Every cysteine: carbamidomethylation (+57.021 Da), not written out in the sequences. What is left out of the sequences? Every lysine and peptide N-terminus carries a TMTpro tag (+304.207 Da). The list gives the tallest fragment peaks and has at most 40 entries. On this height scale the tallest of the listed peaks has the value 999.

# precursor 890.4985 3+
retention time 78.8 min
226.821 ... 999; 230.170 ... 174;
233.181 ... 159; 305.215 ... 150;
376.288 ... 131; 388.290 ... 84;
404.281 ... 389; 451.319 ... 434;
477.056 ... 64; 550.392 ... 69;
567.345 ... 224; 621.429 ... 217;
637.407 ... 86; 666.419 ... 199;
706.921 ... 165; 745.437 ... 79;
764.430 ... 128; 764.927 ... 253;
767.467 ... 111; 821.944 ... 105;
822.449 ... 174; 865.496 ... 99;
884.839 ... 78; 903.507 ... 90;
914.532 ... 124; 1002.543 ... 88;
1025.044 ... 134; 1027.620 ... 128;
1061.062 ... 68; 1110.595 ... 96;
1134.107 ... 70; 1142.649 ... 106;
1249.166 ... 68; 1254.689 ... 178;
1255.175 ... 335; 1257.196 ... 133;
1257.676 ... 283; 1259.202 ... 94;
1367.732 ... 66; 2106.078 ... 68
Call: VYVTFLN(deam)DKDEDAVK (secure, 99%)
Chemical formula: C103[13C]21H196N20[15N]6O37 | Monoisotopic mass: 2668.4781 Da | Error: -1.7 ppm | Intensity explained: 53% | Backbone bonds with an ion: 12 of 14 | Observed mass: 2668.474 Da
Peak assignments: 305.215 (whole tag) | 376.288 (a1) | 404.281 (b1) | 451.319 (y1) | 550.392 (y2) | 567.345 (b2) | 621.429 (y3) | 666.419 (b3) | 706.921 (y7^2) | 764.430 (y8^2) | 767.467 (b4) | 821.944 (y9^2) | 822.449 (y9^2 13C) | 865.496 (y5) | 884.839 (prec-17^3) | 914.532 (b5) | 1002.543 (y12^2) | 1025.044 (b12^2) | 1027.620 (b6) | 1142.649 (b7) | 1257.676 (b8)

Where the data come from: Proteins were proteolysed with trypsin. Recorded on Orbitrap Fusion Lumos.